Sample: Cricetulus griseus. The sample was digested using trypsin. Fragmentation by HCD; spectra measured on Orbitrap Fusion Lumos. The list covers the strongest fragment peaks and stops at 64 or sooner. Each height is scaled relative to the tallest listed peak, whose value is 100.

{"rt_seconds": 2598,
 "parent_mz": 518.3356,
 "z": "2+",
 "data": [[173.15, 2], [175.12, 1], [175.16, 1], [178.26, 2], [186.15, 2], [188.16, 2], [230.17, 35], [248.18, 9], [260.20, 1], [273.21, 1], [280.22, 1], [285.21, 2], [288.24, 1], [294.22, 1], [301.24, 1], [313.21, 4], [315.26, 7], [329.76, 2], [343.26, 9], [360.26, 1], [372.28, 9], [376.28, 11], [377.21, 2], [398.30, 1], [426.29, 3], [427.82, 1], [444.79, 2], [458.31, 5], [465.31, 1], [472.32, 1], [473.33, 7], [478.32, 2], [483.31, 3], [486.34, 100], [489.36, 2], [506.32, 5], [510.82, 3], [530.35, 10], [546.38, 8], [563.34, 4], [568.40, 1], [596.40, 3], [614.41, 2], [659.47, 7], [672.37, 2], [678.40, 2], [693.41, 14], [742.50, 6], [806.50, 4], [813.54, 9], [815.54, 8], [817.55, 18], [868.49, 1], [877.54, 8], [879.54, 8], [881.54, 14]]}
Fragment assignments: 175.12 y1+ +R, 693.41 y6+, 343.26 b1+ +[+229.1629]-L, 596.40 b3+ +RP, 315.26 a1+, 568.40 a3+, 230.17 whole tag
Leading candidate: [+229.1629]-LRPPPAR [70%]
Observed mass: 1034.657 Da